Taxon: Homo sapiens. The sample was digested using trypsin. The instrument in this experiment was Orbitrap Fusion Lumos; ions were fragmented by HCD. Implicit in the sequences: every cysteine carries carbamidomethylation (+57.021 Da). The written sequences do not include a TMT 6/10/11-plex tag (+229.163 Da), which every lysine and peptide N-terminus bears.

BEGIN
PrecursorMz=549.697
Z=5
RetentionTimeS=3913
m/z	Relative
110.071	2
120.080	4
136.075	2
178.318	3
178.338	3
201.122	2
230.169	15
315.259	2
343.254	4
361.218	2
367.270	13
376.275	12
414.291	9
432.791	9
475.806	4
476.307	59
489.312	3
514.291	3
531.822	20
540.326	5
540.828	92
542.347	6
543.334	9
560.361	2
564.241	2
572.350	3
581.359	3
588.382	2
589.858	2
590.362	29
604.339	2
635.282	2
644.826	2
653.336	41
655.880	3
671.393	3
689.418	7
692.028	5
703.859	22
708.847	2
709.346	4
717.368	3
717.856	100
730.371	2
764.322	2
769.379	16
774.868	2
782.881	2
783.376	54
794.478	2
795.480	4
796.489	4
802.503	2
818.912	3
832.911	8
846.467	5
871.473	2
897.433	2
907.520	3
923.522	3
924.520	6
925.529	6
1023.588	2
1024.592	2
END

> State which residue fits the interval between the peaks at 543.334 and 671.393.
Gap 128.059: glutamine (Q), residue mass 128.059.

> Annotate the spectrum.
136.075: imm. Y, 230.169: tag ion, 315.259: a1, 343.254: b1, 367.270: y2^2+, 376.275: y1, 414.291: b2, 432.791: y3^2+, 476.307: y4^2+, 514.291: b7^2+, 531.822: y5-18^2+, 540.828: y5^2+, 543.334: b3, 564.241: int ERYD, 581.359: y6-18^2+, 590.362: y6^2+, 644.826: b9-17^2+, 653.336: b9^2+, 655.880: y7^2+, 671.393: b4, 692.028: y13^3+, 708.847: b10-18^2+, 709.346: b10-17^2+, 717.856: b10^2+, 774.868: b11-17^2+, 783.376: b11^2+, 832.911: b12^2+, 871.473: b6, 897.433: b13^2+

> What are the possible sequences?
LAEQAERYDEMVESMKK
ID confidence: 0.99
Alternatives: none close

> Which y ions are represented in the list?
y1, y2, y3, y4, y5, y6, y7 and y13.

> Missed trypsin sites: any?
Number missed: 2, directly after R7 and K16.